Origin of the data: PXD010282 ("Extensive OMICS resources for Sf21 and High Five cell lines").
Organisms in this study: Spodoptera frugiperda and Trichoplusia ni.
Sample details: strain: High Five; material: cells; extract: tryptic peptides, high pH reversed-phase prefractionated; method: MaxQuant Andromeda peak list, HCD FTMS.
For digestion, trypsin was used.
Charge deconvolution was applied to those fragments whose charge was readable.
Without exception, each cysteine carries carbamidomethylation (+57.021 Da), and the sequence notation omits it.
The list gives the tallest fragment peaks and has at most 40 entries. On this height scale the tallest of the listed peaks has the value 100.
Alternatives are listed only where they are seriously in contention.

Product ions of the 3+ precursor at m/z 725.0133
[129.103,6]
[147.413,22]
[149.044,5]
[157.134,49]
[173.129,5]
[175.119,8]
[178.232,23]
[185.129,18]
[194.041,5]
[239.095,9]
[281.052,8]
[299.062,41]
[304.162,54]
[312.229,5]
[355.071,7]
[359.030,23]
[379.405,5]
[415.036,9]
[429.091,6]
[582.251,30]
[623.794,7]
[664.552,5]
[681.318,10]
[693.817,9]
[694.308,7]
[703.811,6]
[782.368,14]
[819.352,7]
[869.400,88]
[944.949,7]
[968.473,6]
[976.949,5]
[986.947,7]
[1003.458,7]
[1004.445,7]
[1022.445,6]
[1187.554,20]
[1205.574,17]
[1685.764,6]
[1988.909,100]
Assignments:
mz,ion
157.134,a2
175.119,y1
185.129,b2
304.162,y2
582.251,y4
681.318,y5
782.368,y6
869.400,y7
968.473,y8
1003.458,b9
1187.554,b11-18
1205.574,b11
1988.909,y17
Putative IDs: {"AITDTTREDTTVSTVYDER": "near certain"}
Formula: C89H145N25O38
Calculated monoisotopic mass: 2172.0182 Da
Mass error: -0.1 ppm
Share of listed intensity explained: 62%
Bond coverage: 9 of 18
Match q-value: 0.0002
Source protein: Titin isoform X1 (LOC113495447, A0A7E5VNR1)
Position in protein: 996-1014
Taxon: Trichoplusia ni
Order not shown by the fragments: A1-I2, T3-D9, Y16-D17